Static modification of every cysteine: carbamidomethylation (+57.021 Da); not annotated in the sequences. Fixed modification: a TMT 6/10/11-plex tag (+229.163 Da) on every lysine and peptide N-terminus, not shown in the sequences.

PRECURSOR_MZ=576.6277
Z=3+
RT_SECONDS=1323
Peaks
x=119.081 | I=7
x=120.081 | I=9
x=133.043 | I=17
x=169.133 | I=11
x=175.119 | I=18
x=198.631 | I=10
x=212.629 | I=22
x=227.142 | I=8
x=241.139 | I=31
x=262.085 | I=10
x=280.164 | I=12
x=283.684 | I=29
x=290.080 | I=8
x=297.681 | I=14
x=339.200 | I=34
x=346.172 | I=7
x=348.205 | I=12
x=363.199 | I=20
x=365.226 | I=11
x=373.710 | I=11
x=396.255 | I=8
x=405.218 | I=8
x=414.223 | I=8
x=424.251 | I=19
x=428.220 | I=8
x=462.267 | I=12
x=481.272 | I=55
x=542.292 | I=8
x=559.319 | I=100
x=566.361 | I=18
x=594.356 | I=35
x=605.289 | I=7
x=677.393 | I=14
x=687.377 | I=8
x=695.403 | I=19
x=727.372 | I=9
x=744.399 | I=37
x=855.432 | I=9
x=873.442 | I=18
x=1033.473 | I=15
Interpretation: GHGLTCEGQPVTSR
Reliability: 99%
Runners-up: none in contention
Molecular formula: C68[13C]4H119N22[15N]O24S | Calculated monoisotopic mass: 1726.8624 Da | Mass error: -0.6 ppm | Taxon: Mus musculus | Measured neutral mass: 1726.861 Da
Ion assignments: 175.12 -> y1 | 363.20 -> y3 | 462.27 -> y4 | 559.32 -> y5 | 280.16 -> y5(2+) | 687.38 -> y6 | 744.40 -> y7 | 873.44 -> y8 | 1033.47 -> y9 | 424.25 -> b2 | 212.63 -> b2(2+) | 481.27 -> b3 | 241.14 -> b3(2+) | 594.36 -> b4 | 297.68 -> b4(2+) | 695.40 -> b5 | 348.21 -> b5(2+) | 855.43 -> b6 | 428.22 -> b6(2+) | 346.17 -> y3-NH3 | 542.29 -> y5-NH3 | 727.37 -> y7-NH3 | 677.39 -> b5-H2O | 339.20 -> b5-H2O(2+) | 396.26 -> a2 | 566.36 -> a4 | 262.09 -> int(TC) | 290.08 -> int(CE) | 133.04 -> immonium C(cam)

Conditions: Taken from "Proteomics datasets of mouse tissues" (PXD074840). The biological material was derived from Mus musculus. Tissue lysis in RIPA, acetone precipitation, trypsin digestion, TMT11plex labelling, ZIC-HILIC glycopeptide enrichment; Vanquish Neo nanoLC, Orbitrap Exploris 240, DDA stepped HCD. Conditions of this sample: strain: C57BL/6N; sex: male and female mixed in TMT set. Digestion enzyme: trypsin. Instrument: Orbitrap Exploris 240, HCD.